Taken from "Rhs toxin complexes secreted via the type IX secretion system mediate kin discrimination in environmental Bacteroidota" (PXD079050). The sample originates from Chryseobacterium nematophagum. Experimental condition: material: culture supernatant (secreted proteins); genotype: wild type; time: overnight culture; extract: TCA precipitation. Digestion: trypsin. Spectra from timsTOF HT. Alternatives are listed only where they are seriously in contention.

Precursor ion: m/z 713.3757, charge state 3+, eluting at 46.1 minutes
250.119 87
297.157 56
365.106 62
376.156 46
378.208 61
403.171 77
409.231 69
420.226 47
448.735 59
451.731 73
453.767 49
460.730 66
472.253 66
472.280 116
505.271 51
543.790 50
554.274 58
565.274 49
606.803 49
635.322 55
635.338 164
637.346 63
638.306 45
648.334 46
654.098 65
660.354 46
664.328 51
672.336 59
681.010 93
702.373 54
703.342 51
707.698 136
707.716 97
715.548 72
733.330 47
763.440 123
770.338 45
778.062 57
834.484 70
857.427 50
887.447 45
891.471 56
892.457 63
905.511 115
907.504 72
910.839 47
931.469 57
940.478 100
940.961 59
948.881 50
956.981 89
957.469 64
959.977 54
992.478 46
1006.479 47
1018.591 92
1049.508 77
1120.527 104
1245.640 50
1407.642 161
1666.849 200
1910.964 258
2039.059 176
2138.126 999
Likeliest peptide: VKENSNFTAELAAKYPDIK
Probability correct: 99%
Precursor mass error: -0.1 ppm; Bond coverage: 12 of 18; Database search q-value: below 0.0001; Measured neutral mass: 2137.105 Da; Order not fixed by the main ion series: N4-N6, A9-E10, P16-K19
Marked peaks: 409.231 [y7-NH3++] | 451.731 [b8-H2O++] | 460.730 [b8++] | 472.280 [y4] | 635.338 [y5] | 660.354 [y12++] | 672.336 [b6] | 707.698 [parent-NH3+++] | 763.440 [y6] | 834.484 [y7] | 891.471 [y16++] | 905.511 [y8] | 931.469 [b17-NH3++] | 1018.591 [y9] | 1120.527 [b10] | 1666.849 [b15] | 1910.964 [y17] | 2039.059 [y18] | 2138.126 [parent]